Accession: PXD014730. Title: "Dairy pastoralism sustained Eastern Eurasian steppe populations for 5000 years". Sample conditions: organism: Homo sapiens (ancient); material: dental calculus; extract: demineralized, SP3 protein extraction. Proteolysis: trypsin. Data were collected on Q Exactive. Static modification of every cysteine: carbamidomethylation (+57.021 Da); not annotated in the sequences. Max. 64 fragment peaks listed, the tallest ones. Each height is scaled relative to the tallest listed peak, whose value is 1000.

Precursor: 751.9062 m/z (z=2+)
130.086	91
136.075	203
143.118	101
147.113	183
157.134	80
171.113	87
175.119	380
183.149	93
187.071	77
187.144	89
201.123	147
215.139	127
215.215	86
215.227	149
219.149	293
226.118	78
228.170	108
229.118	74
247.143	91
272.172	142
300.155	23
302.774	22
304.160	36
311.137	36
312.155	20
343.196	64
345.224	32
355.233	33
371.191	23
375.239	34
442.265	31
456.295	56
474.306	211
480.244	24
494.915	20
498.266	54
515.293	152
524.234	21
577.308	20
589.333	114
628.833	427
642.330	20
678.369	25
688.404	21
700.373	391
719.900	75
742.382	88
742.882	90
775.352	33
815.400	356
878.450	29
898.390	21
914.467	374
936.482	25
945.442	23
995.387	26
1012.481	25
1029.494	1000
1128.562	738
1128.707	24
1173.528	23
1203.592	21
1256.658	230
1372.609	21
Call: FVKVDVDANPATAR 0.99
PTMs: none
Monoisotopic mass: 1501.7889 Da
Explained intensity: 67%
Backbone bonds with an ion: 9 of 13
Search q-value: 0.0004
Precursor neutral mass: 1501.798 Da
Order not shown by the fragments: A8-N9, P10-A13
Identified fragments:
175.12	y1
187.07	internal DA
219.15	a2
228.17	internal VK
247.14	b2
343.20	internal KVD
375.24	b3
442.27	internal VKVD
456.30	b4-H2O
474.31	b4
498.27	y5-NH3
515.29	y5
589.33	b5
628.83	y12++
678.37	y13++
688.40	b6
700.37	y7
815.40	y8
914.47	y9
1029.49	y10
1128.56	y11
1256.66	y12